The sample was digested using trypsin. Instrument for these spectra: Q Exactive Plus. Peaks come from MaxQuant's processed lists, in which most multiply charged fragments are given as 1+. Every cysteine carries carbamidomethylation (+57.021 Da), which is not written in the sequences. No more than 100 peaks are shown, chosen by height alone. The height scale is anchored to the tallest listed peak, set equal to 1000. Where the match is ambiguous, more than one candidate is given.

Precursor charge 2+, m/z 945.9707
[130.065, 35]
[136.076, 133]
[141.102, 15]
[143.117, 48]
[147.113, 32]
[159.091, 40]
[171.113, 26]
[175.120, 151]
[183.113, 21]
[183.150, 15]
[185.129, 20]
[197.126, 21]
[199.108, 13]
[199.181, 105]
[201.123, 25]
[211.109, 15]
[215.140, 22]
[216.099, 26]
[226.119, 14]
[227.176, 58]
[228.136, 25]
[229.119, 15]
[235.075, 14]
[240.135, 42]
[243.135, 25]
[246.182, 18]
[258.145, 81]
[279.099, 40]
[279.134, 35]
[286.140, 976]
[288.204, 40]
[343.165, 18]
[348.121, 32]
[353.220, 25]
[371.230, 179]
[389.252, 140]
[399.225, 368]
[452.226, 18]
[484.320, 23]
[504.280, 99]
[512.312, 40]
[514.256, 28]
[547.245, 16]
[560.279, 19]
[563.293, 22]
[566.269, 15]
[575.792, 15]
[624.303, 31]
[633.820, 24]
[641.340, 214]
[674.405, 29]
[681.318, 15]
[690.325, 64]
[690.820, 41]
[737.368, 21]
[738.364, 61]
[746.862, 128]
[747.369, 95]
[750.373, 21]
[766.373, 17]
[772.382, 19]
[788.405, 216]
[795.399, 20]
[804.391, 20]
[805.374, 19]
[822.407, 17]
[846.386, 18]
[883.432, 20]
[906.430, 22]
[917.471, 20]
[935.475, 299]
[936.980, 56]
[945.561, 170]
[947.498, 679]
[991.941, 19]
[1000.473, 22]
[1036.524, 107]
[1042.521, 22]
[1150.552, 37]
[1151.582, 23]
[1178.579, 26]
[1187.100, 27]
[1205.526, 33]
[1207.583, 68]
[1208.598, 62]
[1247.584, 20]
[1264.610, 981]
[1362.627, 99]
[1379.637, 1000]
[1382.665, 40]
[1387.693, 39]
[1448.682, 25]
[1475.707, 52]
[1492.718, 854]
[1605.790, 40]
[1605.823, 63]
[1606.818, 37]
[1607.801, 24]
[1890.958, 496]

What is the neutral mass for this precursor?
The value is 1889.927 Da, the product of (m/z − 1.00728) and 2.

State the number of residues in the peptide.
The peptide has 17 residues.

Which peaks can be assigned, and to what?
175.12 -> y1 +R, 288.20 -> y2 +I, 389.25 -> y3 +T, 504.28 -> y4 +D, 641.34 -> y5 +H, 788.41 -> y6 +F, 935.48 -> y7 +F, 1036.52 -> y8 +T, 1150.55 -> y9 +N, 575.79 -> y9++, 1207.58 -> y10 +G, 1264.61 -> y11 +G, 1379.64 -> y12 +D, 690.33 -> y12++, 1492.72 -> y13 +I, 746.86 -> y13++, 1605.79 -> y14 +I, 917.47 -> y16++ +DI, 286.14 -> b3 +GDI, 399.23 -> b4 +I, 512.31 -> b5 +I, 624.30 -> y5-NH3, 1247.58 -> y11-NH3, 1362.63 -> y12-NH3, 681.32 -> y12-H2O++, 1475.71 -> y13-NH3, 258.15 -> a3, 371.23 -> a4, 484.32 -> a5, 936.98 -> prec-H2O++, 1890.96 -> prec, 197.13 -> internal-TI-H2O, 199.18 -> internal-II-CO, 201.12 -> internal-DI-CO, 215.14 -> internal-TI, 216.10 -> internal-NT, 227.18 -> internal-II, 229.12 -> internal-DI, 343.17 -> internal-IDGG, 690.82 -> y12++ 13C, 747.37 -> y13++ 13C, 1208.60 -> y10 13C, 1606.82 -> y14 13C, 1607.80 -> y14 13C2

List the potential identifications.
GDIIIDGGNTFFHDTIR (very strong)

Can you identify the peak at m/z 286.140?
The ion b3 accounts for m/z 286.140: the first 3 residues (GDI), charge 1+.

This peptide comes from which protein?
6-phosphogluconate dehydrogenase, decarboxylating (gnd, A0A6S5KD06), residues 94 to 110.